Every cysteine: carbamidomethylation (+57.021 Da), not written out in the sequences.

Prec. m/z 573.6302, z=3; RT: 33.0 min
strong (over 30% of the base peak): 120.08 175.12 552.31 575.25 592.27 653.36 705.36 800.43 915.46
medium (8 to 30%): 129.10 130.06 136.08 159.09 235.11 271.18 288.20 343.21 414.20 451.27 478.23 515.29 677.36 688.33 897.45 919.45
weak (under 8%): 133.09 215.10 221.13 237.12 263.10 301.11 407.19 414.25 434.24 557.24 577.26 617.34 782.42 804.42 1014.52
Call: KYDANLVDFTTYLR (almost certain, 99%)
Modified residues: none | Molecular formula: C79H119N19O24 | Calculated monoisotopic mass: 1717.8675 Da | Error: +0.7 ppm | Share of listed intensity explained: 87% | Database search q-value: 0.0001 | Neutral mass: 1717.869 Da | Residues the ladder does not order: K1-D3
Peaks accounted for: 120.08 -> Imm-F, 136.08 -> Imm-Y, 175.12 -> y1, 215.10 -> internal VD, 235.11 -> internal DF-CO, 263.10 -> internal DF, 271.18 -> y2-NH3, 288.20 -> y2, 301.11 -> internal DAN, 407.19 -> b3, 414.20 -> internal DANL, 434.24 -> y3-NH3, 451.27 -> y3, 478.23 -> b4, 552.31 -> y4, 575.25 -> b5-NH3, 592.27 -> b5, 653.36 -> y5, 677.36 -> a6, 688.33 -> b6-NH3, 705.36 -> b6, 782.42 -> y6-H2O, 800.43 -> y6, 804.42 -> b7, 897.45 -> y7-H2O, 915.46 -> y7, 919.45 -> b8, 1014.52 -> y8

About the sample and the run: Conditions of this sample: organism: Helicobacter pylori. Proteolytic enzyme: trypsin.